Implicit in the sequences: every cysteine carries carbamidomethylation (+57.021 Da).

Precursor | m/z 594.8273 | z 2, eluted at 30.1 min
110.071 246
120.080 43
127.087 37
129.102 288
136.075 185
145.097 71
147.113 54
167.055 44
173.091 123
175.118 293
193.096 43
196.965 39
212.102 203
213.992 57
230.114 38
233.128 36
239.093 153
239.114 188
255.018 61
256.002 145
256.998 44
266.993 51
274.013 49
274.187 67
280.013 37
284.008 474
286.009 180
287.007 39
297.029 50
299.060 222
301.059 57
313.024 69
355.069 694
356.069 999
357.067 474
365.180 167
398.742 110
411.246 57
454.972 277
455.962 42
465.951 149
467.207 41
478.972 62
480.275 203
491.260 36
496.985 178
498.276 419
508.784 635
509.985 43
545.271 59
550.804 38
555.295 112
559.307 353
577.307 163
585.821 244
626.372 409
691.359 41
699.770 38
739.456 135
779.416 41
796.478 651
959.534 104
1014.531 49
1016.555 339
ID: ATGYGLKSHVR
Match probability: 99%
Mods: none
Chemical formula: C52H85N17O15
Monoisotopic mass: 1187.6411 Da
Precursor error: -0.9 ppm
Cleavages seen: 10 of 10
Stretches of unproven order: none
Ion assignments: {"110.071": "immonium H", "136.075": "immonium Y", "145.097": "a2", "173.091": "b2", "175.118": "y1", "212.102": "b3-H2O", "230.114": "b3", "274.187": "y2", "398.742": "y7 2+", "411.246": "y3", "480.275": "y8 2+", "498.276": "y4", "508.784": "y9 2+", "545.271": "b6-H2O", "559.307": "y10 2+", "585.821": "p-H2O 2+", "626.372": "y5", "739.456": "y6", "796.478": "y7", "959.534": "y8", "1014.531": "b10", "1016.555": "y9"}

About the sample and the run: Source organism: Homo sapiens. Fragmentation used: HCD.